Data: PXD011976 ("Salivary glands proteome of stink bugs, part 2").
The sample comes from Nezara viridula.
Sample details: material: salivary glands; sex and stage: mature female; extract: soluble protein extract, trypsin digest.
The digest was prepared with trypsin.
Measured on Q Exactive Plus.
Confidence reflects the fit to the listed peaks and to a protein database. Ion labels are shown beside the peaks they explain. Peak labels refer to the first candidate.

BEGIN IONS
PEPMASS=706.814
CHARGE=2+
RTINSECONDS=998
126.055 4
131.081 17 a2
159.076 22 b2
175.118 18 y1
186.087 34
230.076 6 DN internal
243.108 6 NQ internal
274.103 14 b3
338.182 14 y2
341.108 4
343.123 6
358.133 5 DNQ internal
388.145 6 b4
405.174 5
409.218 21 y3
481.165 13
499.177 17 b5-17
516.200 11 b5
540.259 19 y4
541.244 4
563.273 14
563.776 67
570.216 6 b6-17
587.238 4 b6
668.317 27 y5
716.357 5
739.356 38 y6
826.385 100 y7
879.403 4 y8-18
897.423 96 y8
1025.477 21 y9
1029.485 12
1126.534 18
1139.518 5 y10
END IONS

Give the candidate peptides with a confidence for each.
SADNQASAQMAYR - very strong, 99%

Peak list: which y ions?
y1, y2, y3, y4, y5, y6, y7, y8, y9 and y10.

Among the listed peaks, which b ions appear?
b2, b3, b4, b5 and b6.